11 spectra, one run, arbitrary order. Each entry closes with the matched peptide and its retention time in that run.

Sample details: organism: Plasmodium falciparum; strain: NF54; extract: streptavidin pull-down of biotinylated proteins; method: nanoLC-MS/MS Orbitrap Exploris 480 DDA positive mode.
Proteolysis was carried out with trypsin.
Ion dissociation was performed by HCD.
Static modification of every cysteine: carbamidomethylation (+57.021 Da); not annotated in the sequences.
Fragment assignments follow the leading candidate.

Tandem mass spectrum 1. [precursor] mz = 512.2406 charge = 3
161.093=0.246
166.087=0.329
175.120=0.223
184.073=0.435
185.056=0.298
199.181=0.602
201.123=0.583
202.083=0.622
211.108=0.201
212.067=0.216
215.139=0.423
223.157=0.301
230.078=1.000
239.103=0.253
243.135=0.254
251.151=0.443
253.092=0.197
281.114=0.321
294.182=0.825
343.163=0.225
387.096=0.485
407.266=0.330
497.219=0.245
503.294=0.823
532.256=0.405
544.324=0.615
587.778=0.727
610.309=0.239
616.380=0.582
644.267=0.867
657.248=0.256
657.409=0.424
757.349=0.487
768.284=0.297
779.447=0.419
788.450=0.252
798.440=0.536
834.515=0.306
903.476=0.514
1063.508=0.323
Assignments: 294.182: y2 +FK, 407.266: y3 +I, 544.324: y4 +H, 657.409: y5 +L, 788.450: y6 +M, 903.476: y7 +D, 1063.508: y8 +C, 532.256: y8++, 230.078: b2 +ND, 343.163: b3 +I, 587.778: y9-H2O++, 212.067: b2-H2O, 202.083: a2, 497.219: DMLH internal
Putative IDs:
1) NDIECDMLHIFK (prob. 99%)
Apparently also in the isolation window: HDYLDIYLTNLR, charge 3, m/z 512.60; its peaks: 175.120: y1, 253.092: b2, 503.294: y4, 616.380: y5, 644.267: b5, 757.349: b6, 779.447: y6
RT (min): 35.2

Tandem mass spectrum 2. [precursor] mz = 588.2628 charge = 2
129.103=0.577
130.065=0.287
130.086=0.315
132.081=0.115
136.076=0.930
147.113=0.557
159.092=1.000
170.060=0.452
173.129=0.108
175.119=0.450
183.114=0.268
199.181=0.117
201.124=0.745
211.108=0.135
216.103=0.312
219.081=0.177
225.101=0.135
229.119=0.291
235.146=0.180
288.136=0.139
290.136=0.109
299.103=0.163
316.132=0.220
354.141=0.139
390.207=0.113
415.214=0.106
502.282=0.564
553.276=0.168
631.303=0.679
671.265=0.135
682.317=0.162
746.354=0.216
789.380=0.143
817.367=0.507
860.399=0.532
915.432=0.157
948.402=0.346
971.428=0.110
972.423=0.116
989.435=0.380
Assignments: 175.119: y1 +R, 502.282: y4 +PVM, 746.354: y6 +DE, 860.399: y7 +N, 989.435: y8 +E, 316.132: b2 +WE, 971.428: y8-H2O, 972.423: y8-NH3, 288.136: a2, 159.092: W immonium
Putative IDs:
1) WENDEPVMR (prob. 99%)
RT (min): 21.6

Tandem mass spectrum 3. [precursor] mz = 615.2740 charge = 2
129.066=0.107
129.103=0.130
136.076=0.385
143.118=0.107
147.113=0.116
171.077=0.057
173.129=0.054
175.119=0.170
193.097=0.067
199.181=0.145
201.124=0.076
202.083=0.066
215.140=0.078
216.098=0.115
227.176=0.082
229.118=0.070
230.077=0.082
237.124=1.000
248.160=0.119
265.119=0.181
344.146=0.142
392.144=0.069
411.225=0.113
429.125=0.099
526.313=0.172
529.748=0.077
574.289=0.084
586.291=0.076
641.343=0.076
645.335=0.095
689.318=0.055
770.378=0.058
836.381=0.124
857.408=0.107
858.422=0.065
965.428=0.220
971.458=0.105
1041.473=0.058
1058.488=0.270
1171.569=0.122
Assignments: 147.113: y1 +K, 248.160: y2 +T, 411.225: y3 +Y, 574.289: y4 +Y, 689.318: y5 +D, 836.381: y6 +F, 965.428: y7 +E, 265.119: b2 +TY, 129.103: y1-H2O, 237.124: a2, 392.144: EFD internal, 136.076: Y immonium
Putative IDs:
1) TYEFDYYTK (prob. 99%)
Apparently also in the isolation window: TNDDLLLSNSEDHTIR, charge 3, m/z 614.97; its peaks: 175.119: y1, 216.098: b2, 526.313: y4, 641.343: y5, 770.378: y6, 857.408: y7, 971.458: y8, 1058.488: y9, 1171.569: y10
RT (min): 25.5

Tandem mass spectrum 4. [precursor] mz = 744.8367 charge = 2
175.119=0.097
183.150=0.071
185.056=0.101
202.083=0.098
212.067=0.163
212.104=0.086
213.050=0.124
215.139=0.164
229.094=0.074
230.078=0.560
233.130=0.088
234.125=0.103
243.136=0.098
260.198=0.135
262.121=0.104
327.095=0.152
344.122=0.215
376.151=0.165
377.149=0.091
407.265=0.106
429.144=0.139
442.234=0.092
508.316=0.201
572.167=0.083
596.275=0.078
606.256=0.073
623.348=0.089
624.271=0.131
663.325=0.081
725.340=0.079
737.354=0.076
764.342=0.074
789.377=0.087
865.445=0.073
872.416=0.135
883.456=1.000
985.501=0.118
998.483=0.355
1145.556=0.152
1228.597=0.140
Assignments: 260.198: y2 +IK, 407.265: y3 +F, 508.316: y4 +T, 623.348: y5 +D, 883.456: y7 +PY, 442.234: y7++, 998.483: y8 +D, 1145.556: y9 +F, 230.078: b2 +DN, 344.122: b3 +N, 865.445: y7-H2O, 212.067: b2-H2O, 213.050: b2-NH3, 327.095: b3-NH3, 202.083: a2, 229.094: NN internal, 234.125: NF-CO internal, 262.121: NF internal, 376.151: DPY internal, 377.149: NFD internal, 624.271: PYDTF internal, 737.354: PYDTFI internal
Putative IDs:
1) DNNFDPYDTFIK (prob. 99%)
RT (min): 33.4

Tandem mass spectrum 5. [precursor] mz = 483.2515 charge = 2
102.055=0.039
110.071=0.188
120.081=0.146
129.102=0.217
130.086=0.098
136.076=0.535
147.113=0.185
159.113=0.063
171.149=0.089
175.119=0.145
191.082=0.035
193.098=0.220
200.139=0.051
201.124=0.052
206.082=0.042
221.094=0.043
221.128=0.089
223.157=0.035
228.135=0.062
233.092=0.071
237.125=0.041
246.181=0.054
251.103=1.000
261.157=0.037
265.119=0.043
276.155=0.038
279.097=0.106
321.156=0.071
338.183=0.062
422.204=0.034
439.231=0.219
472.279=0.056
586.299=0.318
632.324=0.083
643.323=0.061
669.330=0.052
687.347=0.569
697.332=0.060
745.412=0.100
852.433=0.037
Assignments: 147.113: y1 +K, 276.155: y2 +E, 632.324: y5 +NLE, 745.412: y6 +L, 221.094: b2 +GY, 129.102: y1-H2O, 130.086: y1-NH3, 193.098: a2, 102.055: E immonium, 136.076: Y immonium
Putative IDs:
1) GYLNLEEK (prob. 98%)
RT (min): 23.8

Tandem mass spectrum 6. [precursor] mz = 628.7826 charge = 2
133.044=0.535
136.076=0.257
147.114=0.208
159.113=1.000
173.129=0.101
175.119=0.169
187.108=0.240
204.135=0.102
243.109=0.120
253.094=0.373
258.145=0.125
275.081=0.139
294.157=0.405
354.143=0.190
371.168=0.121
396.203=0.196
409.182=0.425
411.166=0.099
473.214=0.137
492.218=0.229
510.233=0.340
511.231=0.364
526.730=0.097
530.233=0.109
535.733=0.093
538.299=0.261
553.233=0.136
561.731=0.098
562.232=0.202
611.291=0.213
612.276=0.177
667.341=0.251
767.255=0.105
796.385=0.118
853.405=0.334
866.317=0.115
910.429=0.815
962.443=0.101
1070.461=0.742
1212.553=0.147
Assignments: 175.119: y1 +R, 538.299: y4 +SYI, 667.341: y5 +E, 796.385: y6 +E, 853.405: y7 +G, 910.429: y8 +G, 1070.461: y9 +C, 535.733: y9++, 187.108: b2 +SV, 526.730: y9-H2O++, 159.113: a2, 275.081: CGG internal, 133.044: C(cam) immonium, 136.076: Y immonium
Putative IDs:
1) SVCGGEESYIR (prob. 99%)
RT (min): 19.5

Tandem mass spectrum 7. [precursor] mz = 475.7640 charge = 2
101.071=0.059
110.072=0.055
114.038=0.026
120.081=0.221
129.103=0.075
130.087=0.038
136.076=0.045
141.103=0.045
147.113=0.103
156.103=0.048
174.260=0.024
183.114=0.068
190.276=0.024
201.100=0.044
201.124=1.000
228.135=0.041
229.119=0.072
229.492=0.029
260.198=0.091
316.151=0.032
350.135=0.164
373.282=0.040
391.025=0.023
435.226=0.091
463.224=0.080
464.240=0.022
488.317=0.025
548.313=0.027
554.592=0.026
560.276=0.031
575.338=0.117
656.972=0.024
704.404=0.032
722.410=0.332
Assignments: 147.113: y1 +K, 260.198: y2 +I, 373.282: y3 +I, 575.338: y5 +SD, 722.410: y6 +F, 229.119: b2 +DI, 463.224: b4 +FS, 129.103: y1-H2O, 130.087: y1-NH3, 704.404: y6-H2O, 201.124: a2, 435.226: a4, 316.151: SDI internal, 350.135: FSD internal, 120.081: F immonium
Putative IDs:
1) DIFSDIIK (prob. 99%)
RT (min): 36.8

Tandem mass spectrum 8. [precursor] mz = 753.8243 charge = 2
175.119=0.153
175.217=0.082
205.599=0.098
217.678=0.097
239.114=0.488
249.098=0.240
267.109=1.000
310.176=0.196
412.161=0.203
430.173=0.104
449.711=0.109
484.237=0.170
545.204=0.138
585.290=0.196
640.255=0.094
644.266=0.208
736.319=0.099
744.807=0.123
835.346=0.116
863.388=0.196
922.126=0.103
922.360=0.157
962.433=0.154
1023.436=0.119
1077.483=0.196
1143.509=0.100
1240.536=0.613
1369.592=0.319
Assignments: 310.176: y2 +YK, 484.237: y4 +SS, 585.290: y5 +T, 863.388: y7 +YD, 962.433: y8 +V, 1077.483: y9 +D, 1240.536: y10 +Y, 1369.592: y11 +E, 267.109: b2 +HE, 430.173: b3 +Y, 545.204: b4 +D, 644.266: b5 +V, 922.360: b7 +YD, 249.098: b2-H2O, 412.161: b3-H2O, 239.114: a2, 744.807: precursor-H2O++
Putative IDs:
1) HEYDVYDTSSYK (prob. 99%)
RT (min): 19.8

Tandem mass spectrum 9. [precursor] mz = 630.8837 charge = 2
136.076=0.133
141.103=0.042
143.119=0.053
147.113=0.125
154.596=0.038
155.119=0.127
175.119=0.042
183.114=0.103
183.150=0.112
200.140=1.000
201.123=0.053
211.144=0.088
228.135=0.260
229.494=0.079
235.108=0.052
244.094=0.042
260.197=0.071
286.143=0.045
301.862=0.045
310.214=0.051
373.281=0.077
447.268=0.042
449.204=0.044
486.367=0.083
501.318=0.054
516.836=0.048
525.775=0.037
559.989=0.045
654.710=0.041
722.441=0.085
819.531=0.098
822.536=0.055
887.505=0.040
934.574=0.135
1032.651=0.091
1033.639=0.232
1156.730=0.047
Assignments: 147.113: y1 +K, 260.197: y2 +L, 373.281: y3 +L, 486.367: y4 +I, 819.531: y7 +LGY, 934.574: y8 +D, 1033.639: y9 +V, 228.135: b2 +NI, 200.140: a2, 449.204: DLGY internal, 136.076: Y immonium
Putative IDs:
1) NIVDLGYILLK (prob. 99%)
RT (min): 43.3

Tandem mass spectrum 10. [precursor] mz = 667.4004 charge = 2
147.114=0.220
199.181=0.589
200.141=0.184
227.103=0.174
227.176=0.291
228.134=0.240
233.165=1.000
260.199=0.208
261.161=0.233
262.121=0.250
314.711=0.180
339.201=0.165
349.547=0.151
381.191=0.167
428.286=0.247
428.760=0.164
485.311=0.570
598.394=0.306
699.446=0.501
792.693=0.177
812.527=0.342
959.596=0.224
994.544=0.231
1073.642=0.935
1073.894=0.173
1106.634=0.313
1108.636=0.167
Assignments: 147.114: y1 +K, 260.199: y2 +L, 428.286: y4 +PA, 485.311: y5 +G, 598.394: y6 +I, 699.446: y7 +T, 812.527: y8 +L, 959.596: y9 +F, 1073.642: y11 +GG, 261.161: b2 +LF, 233.165: a2, 262.121: FGG internal
Putative IDs:
1) LFGGFLTIGPALK (prob. 99%)
RT (min): 42.8

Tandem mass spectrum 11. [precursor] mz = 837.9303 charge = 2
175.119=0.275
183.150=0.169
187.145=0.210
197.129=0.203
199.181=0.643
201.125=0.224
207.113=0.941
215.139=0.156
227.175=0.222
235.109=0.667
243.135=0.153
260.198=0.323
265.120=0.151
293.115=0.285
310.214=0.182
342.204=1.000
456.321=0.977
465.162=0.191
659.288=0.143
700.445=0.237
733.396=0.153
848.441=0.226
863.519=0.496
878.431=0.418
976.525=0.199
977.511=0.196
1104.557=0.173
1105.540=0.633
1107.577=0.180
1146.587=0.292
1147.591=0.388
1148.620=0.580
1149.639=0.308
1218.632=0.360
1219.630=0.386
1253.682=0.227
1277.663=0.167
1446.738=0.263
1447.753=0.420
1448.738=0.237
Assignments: 260.198: y2 +LK, 456.321: y4 +PV, 700.445: y6 +ML, 235.109: b2 +SF, 207.113: a2, 310.214: LPV internal, 465.162: YEGD internal
Putative IDs:
1) SFYEGDIYMLPVLK (prob. 99%)
RT (min): 41.6